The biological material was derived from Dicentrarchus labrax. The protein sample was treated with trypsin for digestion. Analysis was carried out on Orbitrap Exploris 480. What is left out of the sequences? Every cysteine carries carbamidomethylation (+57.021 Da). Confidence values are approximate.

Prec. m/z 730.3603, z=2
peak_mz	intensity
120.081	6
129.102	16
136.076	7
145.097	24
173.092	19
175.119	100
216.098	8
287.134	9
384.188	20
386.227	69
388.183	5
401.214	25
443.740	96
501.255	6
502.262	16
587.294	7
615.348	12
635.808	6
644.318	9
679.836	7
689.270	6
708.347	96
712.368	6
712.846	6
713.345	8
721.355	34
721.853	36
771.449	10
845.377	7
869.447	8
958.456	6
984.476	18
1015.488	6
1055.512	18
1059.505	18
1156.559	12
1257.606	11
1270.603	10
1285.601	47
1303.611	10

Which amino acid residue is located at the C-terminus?
Arginine [R].

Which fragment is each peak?
145.10 a2, 173.09 b2, 175.12 y1, 216.10 internal NT, 287.13 b3, 384.19 y3-NH3, 386.23 y6++, 388.18 b4, 401.21 y3, 443.74 y7++, 501.26 y8++, 502.26 y4, 587.29 y10++, 615.35 y5, 635.81 y11-NH3++, 644.32 y11++, 679.84 y12++, 689.27 b7, 721.36 precursor-H2O++, 721.85 precursor-NH3++, 771.45 y6, 845.38 b8, 869.45 y7-NH3, 958.46 b9, 984.48 y8-NH3, 1055.51 y9-NH3, 1059.51 b10, 1156.56 b11, 1257.61 a12, 1270.60 y11-NH3, 1285.60 b12

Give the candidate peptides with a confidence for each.
TANTADDRITPER - confident

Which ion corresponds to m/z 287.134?
m/z 287.134 is due to b3, that is, the first 3 residues (TAN), charge 1+.

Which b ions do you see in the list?
b2, b3, b4, b7, b8, b9, b10, b11 and b12.

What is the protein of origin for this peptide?
Complement C3 (LOC127354389, A0A8C4HN87), residues 423 to 435.

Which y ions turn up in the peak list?
y1, y3, y4, y5, y6, y7, y8, y10, y11 and y12.